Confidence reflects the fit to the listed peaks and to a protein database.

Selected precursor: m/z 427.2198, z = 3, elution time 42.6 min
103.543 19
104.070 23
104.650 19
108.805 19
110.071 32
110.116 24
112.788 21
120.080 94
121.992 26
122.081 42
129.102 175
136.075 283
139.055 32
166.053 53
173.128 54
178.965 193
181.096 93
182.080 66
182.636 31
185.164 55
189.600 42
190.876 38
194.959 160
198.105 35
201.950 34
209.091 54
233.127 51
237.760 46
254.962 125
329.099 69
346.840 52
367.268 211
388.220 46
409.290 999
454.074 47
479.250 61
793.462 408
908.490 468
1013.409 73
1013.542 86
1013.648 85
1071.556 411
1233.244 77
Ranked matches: {"[Gln->pyro-Glu]-QPYDSRRVLY": "strong"}
Molecular formula: C58H86N16O17 | Monoisotopic mass: 1278.6357 Da | Bond coverage: 4 of 9 | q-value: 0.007 | Precursor neutral mass: 1278.638 Da
Assigned peaks:
908.490 → y7
1071.556 → y8
793.462 → y6
136.075 → Imm-Y
181.096 → a2
182.080 → y1
209.091 → b2

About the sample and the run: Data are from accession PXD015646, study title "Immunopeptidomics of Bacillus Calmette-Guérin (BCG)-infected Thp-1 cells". Sample details: organism: Homo sapiens infected with Mycobacterium bovis BCG; strain: THP-1; material: macrophage-like cells (PMA-differentiated); treatment: infection with BCG-GFP; extract: HLA class I-bound peptides (W6/32 immunoprecipitation); fraction: pooled odd HPLC fractions. The peptides under study were measured in the absence of a protease digestion step. Instrument = Orbitrap Fusion Lumos.